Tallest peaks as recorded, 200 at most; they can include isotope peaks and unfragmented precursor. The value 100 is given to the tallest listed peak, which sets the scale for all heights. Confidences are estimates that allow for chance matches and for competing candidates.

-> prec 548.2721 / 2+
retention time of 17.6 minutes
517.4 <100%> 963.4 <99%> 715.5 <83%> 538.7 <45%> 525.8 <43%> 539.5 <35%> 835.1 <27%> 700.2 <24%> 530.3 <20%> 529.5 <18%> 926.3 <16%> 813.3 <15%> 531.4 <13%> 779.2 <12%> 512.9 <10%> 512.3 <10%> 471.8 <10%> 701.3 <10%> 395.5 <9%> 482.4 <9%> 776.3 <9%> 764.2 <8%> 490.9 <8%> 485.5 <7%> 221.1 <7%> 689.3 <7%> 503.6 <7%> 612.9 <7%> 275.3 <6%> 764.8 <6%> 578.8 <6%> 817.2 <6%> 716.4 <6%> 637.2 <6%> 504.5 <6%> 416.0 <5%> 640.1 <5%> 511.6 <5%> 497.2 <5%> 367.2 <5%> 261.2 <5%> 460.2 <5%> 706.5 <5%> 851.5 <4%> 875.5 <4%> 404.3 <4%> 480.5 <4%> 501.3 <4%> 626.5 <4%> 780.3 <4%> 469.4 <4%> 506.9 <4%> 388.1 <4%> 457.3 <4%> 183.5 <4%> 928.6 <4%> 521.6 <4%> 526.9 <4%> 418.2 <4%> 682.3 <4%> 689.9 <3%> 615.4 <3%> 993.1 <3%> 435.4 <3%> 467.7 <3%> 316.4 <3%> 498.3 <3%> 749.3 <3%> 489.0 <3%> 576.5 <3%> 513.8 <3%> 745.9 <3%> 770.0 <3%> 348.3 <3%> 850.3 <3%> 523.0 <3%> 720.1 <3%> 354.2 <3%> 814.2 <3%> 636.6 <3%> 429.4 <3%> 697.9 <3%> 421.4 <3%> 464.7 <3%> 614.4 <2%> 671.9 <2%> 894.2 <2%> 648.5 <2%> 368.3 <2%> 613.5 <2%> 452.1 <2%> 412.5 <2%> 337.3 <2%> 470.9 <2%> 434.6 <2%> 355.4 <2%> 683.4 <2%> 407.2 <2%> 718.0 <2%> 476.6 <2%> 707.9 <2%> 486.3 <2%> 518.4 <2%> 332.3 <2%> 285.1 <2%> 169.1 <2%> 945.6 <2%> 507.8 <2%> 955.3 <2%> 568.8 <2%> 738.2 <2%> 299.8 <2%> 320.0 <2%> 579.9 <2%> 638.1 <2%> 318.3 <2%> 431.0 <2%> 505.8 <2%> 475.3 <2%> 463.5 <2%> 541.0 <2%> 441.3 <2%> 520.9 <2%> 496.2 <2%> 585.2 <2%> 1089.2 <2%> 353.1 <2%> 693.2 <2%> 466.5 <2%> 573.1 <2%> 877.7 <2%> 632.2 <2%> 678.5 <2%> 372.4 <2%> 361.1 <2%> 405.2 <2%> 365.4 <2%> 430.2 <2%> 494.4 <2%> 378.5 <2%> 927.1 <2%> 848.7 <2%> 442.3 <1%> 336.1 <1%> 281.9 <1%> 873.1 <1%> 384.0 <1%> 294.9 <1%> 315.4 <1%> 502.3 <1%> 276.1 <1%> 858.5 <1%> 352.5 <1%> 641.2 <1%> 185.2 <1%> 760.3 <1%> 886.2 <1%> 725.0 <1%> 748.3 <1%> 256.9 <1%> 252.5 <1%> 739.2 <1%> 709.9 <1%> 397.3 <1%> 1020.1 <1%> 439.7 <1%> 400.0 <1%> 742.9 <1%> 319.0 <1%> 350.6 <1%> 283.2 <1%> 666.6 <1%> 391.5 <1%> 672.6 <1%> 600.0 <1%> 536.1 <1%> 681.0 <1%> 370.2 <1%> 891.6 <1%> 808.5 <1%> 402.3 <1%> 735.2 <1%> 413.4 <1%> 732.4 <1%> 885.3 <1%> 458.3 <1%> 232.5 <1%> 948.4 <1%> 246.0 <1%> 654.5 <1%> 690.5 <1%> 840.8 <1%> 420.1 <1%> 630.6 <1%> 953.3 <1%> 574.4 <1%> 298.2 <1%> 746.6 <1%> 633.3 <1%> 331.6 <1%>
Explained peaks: y2 +KN (261.2); y6 (689.3); y7 +S (776.3); b2 +GY (221.1); b4 +VS (407.2); b7 +EDL (764.2); b8 +A (835.1); b9 +K (963.4); b9^2 (482.4); b8-18 (817.2)
Candidate: GYVSEDLAKN
Confidence in the match: very likely
Alternatives: nothing close
PTMs: none
Precursor mass error: +4.8 ppm
Share of listed intensity explained: 17%
Bond coverage: 6 of 9
Protein: Oligopeptide ABC transporter, substrate binding protein (oppA, F9UN51)
Residues whose order the peaks leave open: G1-Y2, E5-L7

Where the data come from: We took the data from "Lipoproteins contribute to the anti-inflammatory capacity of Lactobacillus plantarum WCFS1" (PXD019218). In terms of species, the sample is from Lactiplantibacillus plantarum WCFS1. Recorded for this sample: strain: WCFS1; material: culture supernatant proteins; medium: chemically defined medium; extract: TCA precipitation, SDS-PAGE gel slices; genotype: lgt deletion mutant; fraction: gel slice 1. The sample was digested using trypsin. The instrument in this experiment was LTQ Orbitrap; ions were fragmented by CID. Expect fragment mass errors of up to 0.5 m/z.